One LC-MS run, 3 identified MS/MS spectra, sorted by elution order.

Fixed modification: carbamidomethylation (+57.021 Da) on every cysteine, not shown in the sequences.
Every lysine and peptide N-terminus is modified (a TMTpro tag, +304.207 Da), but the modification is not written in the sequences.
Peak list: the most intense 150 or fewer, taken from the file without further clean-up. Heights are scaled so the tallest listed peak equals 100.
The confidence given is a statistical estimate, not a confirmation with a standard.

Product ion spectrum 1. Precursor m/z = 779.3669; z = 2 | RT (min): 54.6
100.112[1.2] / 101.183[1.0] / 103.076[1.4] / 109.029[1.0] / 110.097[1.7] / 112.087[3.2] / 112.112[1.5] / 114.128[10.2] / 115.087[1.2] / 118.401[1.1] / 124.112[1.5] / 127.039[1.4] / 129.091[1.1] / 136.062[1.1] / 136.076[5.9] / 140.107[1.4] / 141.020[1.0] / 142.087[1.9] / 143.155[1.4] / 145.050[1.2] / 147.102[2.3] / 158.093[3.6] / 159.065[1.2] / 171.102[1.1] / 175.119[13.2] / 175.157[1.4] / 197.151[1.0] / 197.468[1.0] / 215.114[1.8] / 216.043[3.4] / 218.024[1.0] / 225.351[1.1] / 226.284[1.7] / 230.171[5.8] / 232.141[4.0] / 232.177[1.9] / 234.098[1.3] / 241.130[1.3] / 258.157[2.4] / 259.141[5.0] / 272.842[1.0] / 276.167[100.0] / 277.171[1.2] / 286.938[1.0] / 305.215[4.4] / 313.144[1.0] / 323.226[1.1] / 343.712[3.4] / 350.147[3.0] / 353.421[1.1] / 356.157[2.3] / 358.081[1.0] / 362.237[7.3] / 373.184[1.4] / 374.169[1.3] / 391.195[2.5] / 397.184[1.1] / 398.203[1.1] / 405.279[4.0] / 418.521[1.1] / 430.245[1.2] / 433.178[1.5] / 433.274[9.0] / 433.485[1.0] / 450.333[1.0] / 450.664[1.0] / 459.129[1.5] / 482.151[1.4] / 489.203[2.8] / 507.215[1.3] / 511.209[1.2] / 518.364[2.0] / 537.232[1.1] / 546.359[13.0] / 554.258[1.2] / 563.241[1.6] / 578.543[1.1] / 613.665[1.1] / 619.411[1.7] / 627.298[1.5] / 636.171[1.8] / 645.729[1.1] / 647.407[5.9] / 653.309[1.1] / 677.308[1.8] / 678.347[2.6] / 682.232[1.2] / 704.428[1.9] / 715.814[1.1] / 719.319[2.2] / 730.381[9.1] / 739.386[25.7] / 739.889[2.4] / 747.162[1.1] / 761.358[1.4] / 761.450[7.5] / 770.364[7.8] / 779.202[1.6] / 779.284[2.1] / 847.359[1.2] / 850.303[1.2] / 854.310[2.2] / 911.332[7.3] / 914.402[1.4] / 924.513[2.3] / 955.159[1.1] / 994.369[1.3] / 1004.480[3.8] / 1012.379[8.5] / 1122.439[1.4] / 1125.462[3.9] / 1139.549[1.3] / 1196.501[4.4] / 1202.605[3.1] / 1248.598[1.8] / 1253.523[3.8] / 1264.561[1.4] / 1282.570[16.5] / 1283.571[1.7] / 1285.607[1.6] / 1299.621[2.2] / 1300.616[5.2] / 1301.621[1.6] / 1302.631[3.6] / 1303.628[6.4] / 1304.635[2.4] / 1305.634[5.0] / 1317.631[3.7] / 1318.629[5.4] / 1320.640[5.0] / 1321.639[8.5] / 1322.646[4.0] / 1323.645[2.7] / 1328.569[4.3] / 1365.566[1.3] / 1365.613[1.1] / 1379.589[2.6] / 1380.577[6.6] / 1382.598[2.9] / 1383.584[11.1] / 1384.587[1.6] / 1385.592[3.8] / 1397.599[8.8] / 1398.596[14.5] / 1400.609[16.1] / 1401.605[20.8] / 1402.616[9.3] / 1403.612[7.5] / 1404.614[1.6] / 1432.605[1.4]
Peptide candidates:
- GALTGGY[Phospho]YDTR | 90%
- GALTGGYY[Phospho]DTR | 5%
Peak labels, taking the likeliest candidate:
  276.167 y2
  1282.570 b9
  175.119 y1
  546.359 b3
  730.381 p-H3PO4++
  433.274 b2
  1012.379 y8
  770.364 p-H2O++
  761.450 b6
  362.237 b1
  911.332 y7
  647.407 b4
  136.076 Y immonium
  259.141 y2-NH3
  305.215 whole tag
  1196.501 y10
  405.279 a2
  1125.462 y9
  1004.480 b7
  158.093 y1-NH3
  216.043 Y(ph) immonium
  112.087 R-NH3 immonium
  391.195 y3
  258.157 y2-H2O
  854.310 y6
  518.364 a3
  704.428 b5
  1283.571 b9 iso1
  619.411 a4
  563.241 y9++
  459.129 int TGGY[Phospho]
  1264.561 b9-H2O
  373.184 y3-H2O
  374.169 y3-NH3
  994.369 y8-H2O
  277.171 y2 iso1
  554.258 y4
  537.232 y4-NH3
  1365.613 b10-H2O
  358.081 int GGY[Phospho]

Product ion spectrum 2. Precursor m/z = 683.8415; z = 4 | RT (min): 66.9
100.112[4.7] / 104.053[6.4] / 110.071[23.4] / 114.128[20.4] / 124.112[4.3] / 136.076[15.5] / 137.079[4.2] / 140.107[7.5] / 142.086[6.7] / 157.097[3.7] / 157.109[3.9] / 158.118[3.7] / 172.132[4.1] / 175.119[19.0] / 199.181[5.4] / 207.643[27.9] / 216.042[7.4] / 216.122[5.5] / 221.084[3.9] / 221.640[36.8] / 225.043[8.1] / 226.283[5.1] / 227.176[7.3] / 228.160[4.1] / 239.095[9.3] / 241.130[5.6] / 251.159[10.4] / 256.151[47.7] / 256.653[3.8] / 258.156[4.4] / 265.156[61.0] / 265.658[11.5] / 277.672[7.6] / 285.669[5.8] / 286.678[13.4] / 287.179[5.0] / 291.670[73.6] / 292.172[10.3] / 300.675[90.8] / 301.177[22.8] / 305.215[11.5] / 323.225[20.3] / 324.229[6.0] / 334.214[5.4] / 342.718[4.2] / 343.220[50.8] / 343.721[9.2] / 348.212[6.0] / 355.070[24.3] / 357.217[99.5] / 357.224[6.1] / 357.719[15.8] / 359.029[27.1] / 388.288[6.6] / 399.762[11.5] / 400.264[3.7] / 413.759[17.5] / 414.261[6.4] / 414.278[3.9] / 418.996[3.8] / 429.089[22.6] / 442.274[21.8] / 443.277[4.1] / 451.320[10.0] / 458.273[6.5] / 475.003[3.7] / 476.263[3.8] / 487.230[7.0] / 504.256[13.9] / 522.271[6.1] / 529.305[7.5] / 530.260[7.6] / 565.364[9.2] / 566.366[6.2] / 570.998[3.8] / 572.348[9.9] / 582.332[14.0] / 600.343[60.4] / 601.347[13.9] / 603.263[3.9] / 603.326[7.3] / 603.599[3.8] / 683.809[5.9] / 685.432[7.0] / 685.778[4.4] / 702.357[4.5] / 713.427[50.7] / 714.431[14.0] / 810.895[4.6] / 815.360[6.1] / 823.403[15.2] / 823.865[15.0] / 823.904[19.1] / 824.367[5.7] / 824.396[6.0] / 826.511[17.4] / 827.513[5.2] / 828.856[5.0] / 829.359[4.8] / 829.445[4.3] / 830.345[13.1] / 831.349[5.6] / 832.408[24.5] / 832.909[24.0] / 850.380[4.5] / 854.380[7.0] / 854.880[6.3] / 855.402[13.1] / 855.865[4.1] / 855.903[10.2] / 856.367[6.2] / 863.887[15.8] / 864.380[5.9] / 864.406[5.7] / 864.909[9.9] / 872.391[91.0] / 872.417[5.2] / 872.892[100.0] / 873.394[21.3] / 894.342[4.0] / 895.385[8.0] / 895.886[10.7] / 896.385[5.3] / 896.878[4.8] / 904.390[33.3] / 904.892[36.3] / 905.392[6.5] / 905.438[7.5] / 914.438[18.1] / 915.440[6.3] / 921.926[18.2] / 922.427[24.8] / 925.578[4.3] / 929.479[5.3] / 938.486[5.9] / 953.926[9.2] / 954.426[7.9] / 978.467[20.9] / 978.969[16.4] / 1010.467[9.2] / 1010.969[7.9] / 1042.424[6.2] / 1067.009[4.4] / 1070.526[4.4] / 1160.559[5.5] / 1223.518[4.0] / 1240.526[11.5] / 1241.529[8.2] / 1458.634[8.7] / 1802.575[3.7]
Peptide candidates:
- HSAIIVPSYRPTPDY[Phospho]ETVM[Oxidation]R | 90%
Peak labels:
  872.892 y14-CH4SO++ iso1
  357.217 b4++
  872.391 y14-CH4SO++
  300.675 b3++
  291.670 b3-H2O++
  265.156 b2++
  600.343 b3
  713.427 b4
  256.151 b2-H2O++
  221.640 b1++
  904.892 y14++ iso1
  904.390 y14++
  922.427 y15-CH4SO++ iso1
  110.071 H immonium
  301.177 b3++ iso1
  442.274 b1
  873.394 y14-CH4SO++ iso2
  978.467 y16-CH4SO++
  175.119 y1
  921.926 y15-CH4SO++
  413.759 b5++
  826.511 b5
  978.969 y16-CH4SO++ iso1
  357.719 b4++ iso1
  136.076 Y immonium
  823.865 y13-CH4SO++
  582.332 b3-H2O
  714.431 b4 iso1
  504.256 y4-H2O
  601.347 b3 iso1
  830.345 y6-CH4SO
  265.658 b2++ iso1
  305.215 whole tag
  1240.526 y10-CH4SO
  895.886 y14-H2O++ iso1
  292.172 b3-H2O++ iso1
  572.348 a3
  953.926 y15++
  1010.467 y16++
  1241.529 y10-CH4SO iso1
  895.385 y14-H2O++
  954.426 y15++ iso1
  1010.969 y16++ iso1
  529.305 b2
  216.042 Y(ph) immonium
  227.176 int II
  685.432 a4
  458.273 y4-CH4SO
  905.392 y14++ iso2
  104.053 M immonium
  414.261 b5++ iso1
  856.367 y13++ iso1
  1042.424 y8-CH4SO
  357.224 y3-CH4SO
  522.271 y4
  348.212 b4-H2O++
  824.367 y13-CH4SO++ iso1
  831.349 y6-CH4SO iso1
  199.181 int II-CO
  896.385 y14-H2O++ iso2
  827.513 b5 iso1
  896.878 y14-H2O++ iso3
  702.357 int PSYRPT
  258.156 y2-CH4SO
  1067.009 y17++
  925.578 b6
  137.079 Y immonium iso1
  855.865 y13++
  443.277 b1 iso1
  894.342 y6
  157.109 y1-H2O
  414.278 a1
  603.263 y14+++
  256.653 b2-H2O++ iso1
  603.599 y14+++ iso1

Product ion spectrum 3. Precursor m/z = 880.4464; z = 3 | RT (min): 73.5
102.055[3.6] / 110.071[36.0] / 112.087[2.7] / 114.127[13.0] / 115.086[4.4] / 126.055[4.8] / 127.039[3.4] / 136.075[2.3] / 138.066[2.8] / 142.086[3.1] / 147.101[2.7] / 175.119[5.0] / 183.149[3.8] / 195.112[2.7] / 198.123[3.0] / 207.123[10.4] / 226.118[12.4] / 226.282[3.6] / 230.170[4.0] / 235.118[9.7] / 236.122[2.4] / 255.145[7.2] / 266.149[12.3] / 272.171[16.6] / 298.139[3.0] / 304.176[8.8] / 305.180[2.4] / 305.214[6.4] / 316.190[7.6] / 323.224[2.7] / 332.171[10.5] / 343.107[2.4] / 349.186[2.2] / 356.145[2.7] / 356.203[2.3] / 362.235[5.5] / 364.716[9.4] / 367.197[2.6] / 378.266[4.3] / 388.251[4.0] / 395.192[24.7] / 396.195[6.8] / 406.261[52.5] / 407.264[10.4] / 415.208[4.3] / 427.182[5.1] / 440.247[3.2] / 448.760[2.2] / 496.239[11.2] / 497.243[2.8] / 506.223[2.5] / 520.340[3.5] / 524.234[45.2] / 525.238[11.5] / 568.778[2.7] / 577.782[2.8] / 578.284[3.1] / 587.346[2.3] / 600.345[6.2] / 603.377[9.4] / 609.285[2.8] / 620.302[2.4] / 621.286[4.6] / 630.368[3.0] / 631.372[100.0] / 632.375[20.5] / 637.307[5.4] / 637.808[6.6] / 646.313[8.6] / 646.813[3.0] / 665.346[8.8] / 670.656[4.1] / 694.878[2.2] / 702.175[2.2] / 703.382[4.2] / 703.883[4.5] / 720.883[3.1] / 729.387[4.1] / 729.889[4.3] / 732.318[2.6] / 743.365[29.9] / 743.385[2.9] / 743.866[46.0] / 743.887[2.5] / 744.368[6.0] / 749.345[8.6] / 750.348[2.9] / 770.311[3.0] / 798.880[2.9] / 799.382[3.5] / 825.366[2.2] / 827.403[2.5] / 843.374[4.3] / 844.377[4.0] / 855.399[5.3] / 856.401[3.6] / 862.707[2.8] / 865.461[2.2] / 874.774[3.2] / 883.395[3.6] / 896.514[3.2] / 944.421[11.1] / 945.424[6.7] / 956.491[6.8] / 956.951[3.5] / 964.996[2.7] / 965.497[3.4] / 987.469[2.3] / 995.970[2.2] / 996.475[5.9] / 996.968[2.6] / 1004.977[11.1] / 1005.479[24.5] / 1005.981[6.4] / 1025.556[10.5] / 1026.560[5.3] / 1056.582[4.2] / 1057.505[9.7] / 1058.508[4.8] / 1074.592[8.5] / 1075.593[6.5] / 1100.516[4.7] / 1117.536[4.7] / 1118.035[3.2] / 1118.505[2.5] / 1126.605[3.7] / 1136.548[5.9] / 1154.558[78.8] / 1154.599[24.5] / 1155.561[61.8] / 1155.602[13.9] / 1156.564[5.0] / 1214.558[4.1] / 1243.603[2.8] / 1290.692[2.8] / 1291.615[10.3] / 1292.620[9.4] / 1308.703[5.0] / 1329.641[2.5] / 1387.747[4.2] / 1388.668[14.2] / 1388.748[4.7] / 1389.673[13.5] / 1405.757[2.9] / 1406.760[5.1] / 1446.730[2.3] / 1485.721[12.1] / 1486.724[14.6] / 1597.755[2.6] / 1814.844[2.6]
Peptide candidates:
- TPQPPAEEPPHPLTY[Phospho]SQLPR | 99%
Peak labels:
  631.372 b3
  1154.558 y9
  1155.561 y9 iso1
  406.261 b1
  743.866 y12++ iso1
  524.234 int PPAEE
  110.071 H immonium
  743.365 y12++
  395.192 int PPAE
  1154.599 b8
  1005.479 y17++ iso1
  632.375 b3 iso1
  272.171 y2
  1486.724 y12 iso1
  1388.668 y11
  1155.602 b8 iso1
  1389.673 y11 iso1
  226.118 int PQ
  266.149 int PPA
  1485.721 y12
  525.238 int PPAEE iso1
  1004.977 y17++
  944.421 y7
  1025.556 b7
  332.171 int PPH
  407.264 b1 iso1
  207.123 int PH-CO
  1291.615 y10
  235.118 int PH
  1057.505 y8
  603.377 a3
  1292.620 y10 iso1
  646.313 y10++
  255.145 y2-NH3
  396.195 int PPAE iso1
  945.424 y7 iso1
  637.808 y10-H2O++ iso1
  1005.981 y17++ iso2
  305.214 whole tag
  600.345 y5
  744.368 y12++ iso2
  1136.548 y9-H2O
  637.307 y10-H2O++
  1026.560 b7 iso1
  427.182 int PAEE
  1156.564 y9 iso2
  175.119 y1
  1058.508 y8 iso1
  1117.536 y19++
  621.286 int PPAEEP
  843.374 y6
  378.266 a1
  844.377 y6 iso1
  1126.605 a8
  102.055 E immonium
  799.382 y13-H2O++ iso1
  1118.035 y19++ iso1
  874.774 p-NH3+++
  896.514 b6
  578.284 y9++ iso1
  198.123 int PQ-CO
  770.311 int PLTY[Phospho]SQ
  298.139 int PAE
  646.813 y10++ iso1
  743.385 b11++
  798.880 y13-H2O++
  577.782 y9++
  195.112 int PP
  112.087 R-NH3 immonium
  356.145 int EEP
  568.778 y9-H2O++
  1814.844 y15
  743.887 b11++ iso1
  236.122 int PH iso1
  620.302 int PQPPAE
  136.075 Y immonium
  995.970 y17-H2O++
  825.366 y6-H2O

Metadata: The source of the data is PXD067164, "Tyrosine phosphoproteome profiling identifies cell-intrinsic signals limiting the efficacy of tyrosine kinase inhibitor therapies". Species: Homo sapiens. The sample: material: cultured cancer cells; medium: RPMI-1640 with 10% FBS; extract: phosphotyrosine peptide immunoprecipitation then Fe-NTA enrichment. The protein sample was treated with trypsin for digestion. Measured on Orbitrap Exploris 480 (HCD).